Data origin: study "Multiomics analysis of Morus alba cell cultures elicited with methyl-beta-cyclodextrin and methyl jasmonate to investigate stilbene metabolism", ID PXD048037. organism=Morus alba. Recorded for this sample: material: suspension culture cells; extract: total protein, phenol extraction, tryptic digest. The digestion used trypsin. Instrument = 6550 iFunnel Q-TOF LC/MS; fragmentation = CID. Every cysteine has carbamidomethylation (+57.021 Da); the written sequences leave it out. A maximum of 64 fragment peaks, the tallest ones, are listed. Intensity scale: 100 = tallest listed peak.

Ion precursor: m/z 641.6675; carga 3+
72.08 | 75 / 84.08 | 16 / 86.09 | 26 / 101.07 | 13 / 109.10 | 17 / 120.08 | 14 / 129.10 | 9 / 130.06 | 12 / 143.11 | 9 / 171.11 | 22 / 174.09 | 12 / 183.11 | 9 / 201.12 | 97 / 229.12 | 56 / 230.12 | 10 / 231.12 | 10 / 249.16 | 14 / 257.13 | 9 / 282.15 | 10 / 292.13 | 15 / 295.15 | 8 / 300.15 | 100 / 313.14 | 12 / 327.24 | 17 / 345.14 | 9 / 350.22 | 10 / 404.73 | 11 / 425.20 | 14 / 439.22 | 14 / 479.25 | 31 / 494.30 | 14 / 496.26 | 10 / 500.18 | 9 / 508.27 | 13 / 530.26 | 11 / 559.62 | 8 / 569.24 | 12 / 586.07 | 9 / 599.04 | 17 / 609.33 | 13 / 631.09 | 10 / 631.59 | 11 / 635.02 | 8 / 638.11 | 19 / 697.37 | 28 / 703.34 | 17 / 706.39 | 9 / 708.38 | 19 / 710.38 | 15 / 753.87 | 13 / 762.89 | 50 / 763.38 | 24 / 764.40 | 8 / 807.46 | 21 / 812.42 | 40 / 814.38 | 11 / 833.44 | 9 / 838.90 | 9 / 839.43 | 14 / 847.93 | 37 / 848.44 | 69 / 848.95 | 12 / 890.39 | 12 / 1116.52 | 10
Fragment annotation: 494.30 [y4], 609.33 [y5 +D], 708.38 [y6 +V], 807.46 [y7 +V], 697.37 [y12(2+)], 762.89 [y13(2+) +M], 812.42 [y14(2+) +V], 847.93 [y15(2+) +A], 229.12 [b2 +DL], 300.15 [b3 +A], 530.26 [b5 +VM], 1116.52 [b10], 129.10 [y1-18], 753.87 [y13-18(2+)], 839.43 [y15-17(2+)], 282.15 [b3-18], 201.12 [a2], 231.12 [int VM], 72.08 [imm(V)], 84.08 [imm(K-17)], 86.09 [imm(L/I)], 120.08 [imm(F)], 848.44 [y15(2+) 13C]
Assignment: DLAVMVKDDEVVDFVTK - 99%
Mods: none; Molecular formula: C85H139N19O29S; Calculated mass: 1921.9707 Da; Mass error: +5.2 ppm; Bonds covered: 8 of 16; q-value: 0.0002; Neutral mass: 1921.981 Da